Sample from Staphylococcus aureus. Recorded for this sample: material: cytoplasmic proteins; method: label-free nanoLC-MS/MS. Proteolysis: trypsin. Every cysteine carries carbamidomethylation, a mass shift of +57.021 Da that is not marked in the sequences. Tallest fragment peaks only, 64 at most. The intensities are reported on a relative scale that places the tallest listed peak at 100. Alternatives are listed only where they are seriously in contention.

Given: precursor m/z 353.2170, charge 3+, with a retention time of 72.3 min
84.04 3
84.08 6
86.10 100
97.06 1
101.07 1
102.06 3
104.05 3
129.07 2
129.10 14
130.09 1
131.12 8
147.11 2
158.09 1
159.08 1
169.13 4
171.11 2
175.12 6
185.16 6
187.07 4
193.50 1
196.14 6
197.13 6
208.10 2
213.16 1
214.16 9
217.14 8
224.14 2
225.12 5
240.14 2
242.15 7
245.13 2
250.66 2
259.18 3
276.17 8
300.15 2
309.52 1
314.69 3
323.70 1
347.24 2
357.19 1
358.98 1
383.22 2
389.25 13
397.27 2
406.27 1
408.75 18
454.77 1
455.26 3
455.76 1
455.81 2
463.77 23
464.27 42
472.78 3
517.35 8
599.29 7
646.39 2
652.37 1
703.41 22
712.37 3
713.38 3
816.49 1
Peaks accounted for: 175.12 = y(1) +R, 276.17 = y(2) +T, 389.25 = y(3) +L, 517.35 = y(4) +K, 259.18 = y(4)^2+, 646.39 = y(5) +E, 323.70 = y(5)^2+, 703.41 = y(6) +G, 816.49 = y(7) +I, 408.75 = y(7)^2+, 472.78 = y(8)^2+ +Q, 242.15 = b(2) +IQ, 158.09 = y(1)-NH3, 250.66 = y(4)-NH3^2+, 314.69 = y(5)-H2O^2+, 463.77 = y(8)-H2O^2+, 464.27 = y(8)-NH3^2+, 224.14 = b(2)-H2O, 225.12 = b(2)-NH3, 652.37 = b(6)-NH3, 214.16 = a(2), 159.08 = int. GE-CO, 171.11 = int. IG, 187.07 = int. GE, 84.04 = E-H2O immonium, 84.08 = K-NH3 immonium, 86.10 = L/I immonium, 101.07 = Q immonium, 102.06 = E immonium
Candidate peptides:
1. IQIGEKLTR 99%
Formula: C46H84N14O14 | Theoretical neutral mass: 1056.6291 Da | Mass error: +0.0 ppm | Intensity explained: 75% | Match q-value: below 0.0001 | Measured neutral mass: 1056.629 Da | Order taken from the database: none